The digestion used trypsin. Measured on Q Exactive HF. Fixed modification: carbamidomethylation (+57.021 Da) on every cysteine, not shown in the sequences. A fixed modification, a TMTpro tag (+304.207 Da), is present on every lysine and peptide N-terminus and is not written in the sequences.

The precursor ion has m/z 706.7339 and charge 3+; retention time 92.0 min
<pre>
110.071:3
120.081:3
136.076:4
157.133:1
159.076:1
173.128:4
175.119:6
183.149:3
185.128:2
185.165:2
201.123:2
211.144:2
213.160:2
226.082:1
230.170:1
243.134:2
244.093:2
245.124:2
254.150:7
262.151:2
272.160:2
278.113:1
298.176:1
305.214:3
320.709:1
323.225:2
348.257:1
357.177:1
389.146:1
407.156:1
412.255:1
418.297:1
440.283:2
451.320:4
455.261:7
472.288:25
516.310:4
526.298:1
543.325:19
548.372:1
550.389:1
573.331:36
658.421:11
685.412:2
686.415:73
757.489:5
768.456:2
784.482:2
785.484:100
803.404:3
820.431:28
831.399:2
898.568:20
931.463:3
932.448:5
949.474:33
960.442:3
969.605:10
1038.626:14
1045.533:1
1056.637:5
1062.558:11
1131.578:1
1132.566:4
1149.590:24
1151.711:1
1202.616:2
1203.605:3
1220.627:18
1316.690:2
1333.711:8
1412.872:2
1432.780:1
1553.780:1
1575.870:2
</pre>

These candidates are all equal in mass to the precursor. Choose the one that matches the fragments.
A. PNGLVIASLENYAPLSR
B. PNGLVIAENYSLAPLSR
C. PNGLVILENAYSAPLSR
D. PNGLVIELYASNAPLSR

Answer: A

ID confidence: confident, 99%
Peak labels:
| m/z | ion |
|---|---|
| 785.484 | b5 |
| 686.415 | b4 |
| 573.331 | b3 |
| 949.474 | y8 |
| 820.431 | y7 |
| 472.288 | y4 |
| 1149.590 | y10 |
| 898.568 | b6 |
| 543.325 | y5 |
| 1220.627 | y11 |
| 1038.626 | b8-H2O |
| 658.421 | a4 |
| 1062.558 | y9 |
| 969.605 | b7 |
| 1333.711 | y12 |
| 455.261 | y4-NH3 |
| 254.150 | internal IAS-H2O |
| 175.119 | y1 |
| 757.489 | a5 |
| 1056.637 | b8 |
| 932.448 | y8-NH3 |
| 136.076 | Imm-Y |
| 1132.566 | y10-NH3 |
| 516.310 | b2 |
| 173.128 | internal SL-CO |
| 1203.605 | y11-NH3 |
| 803.404 | y7-NH3 |
| 305.214 | tag ion |
| 183.149 | internal PL-CO |
| 931.463 | y8-H2O |
| 201.123 | internal SL |
| 262.151 | y2 |
| 185.128 | internal IA |
| 211.144 | internal PL |
| 1575.870 | b12 |
| 244.093 | internal EN |
| 768.456 | b5-NH3 |
| 185.165 | internal LV-CO |
| 243.134 | internal LE |
| 1316.690 | y12-NH3 |
| 272.160 | internal IAS |
| 245.124 | y2-NH3 |
| 213.160 | internal LV |
| 1202.616 | y11-H2O |
| 526.298 | y5-NH3 |
| 157.133 | internal IA-CO |
| 1432.780 | y13 |
| 1151.711 | b9-H2O |
| 1131.578 | y10-H2O |
| 298.176 | internal PLS |
| 278.113 | internal NY |
| 407.156 | internal ENY |
| 1045.533 | y9-NH3 |
| 226.082 | internal EN-H2O |
| 159.076 | internal AS |
| 357.177 | internal LEN |
| 389.146 | internal ENY-H2O |